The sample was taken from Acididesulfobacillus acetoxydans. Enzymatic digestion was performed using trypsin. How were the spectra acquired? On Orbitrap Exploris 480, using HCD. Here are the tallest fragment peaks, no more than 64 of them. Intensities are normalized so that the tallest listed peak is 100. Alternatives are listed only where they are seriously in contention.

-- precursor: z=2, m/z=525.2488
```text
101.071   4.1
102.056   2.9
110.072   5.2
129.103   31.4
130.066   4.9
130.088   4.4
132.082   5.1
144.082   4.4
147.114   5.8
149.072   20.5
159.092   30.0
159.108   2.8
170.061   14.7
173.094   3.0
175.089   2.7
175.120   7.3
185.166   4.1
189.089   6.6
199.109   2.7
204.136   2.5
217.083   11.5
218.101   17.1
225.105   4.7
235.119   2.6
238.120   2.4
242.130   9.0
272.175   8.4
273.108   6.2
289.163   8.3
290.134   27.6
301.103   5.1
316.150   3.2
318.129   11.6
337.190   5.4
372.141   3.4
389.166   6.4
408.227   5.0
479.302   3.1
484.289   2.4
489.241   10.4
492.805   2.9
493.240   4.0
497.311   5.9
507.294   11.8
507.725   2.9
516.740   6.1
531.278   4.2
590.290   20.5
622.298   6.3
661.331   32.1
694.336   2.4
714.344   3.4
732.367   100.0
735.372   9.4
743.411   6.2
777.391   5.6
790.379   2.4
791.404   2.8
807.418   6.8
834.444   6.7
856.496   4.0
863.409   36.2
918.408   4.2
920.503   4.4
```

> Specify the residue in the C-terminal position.
Arginine, i.e. R.

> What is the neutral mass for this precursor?
Computed: 1048.483 Da. Method: (m/z − 1.00728) × 2.

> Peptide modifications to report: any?
No, none to report.

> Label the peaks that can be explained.
175.120: y1 +R; 289.163: y2 +N; 489.241: y4 +AE; 590.290: y5 +T; 661.331: y6 +A; 732.367: y7 +A; 863.409: y8 +M; 318.129: b2 +WM; 389.166: b3 +A; 290.134: a2; 516.740: prec-NH3^2+; 173.094: AT internal; 102.056: E immonium; 159.092: W immonium

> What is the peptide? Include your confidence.
  WMAATAENR | 99%

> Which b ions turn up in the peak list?
b2 and b3.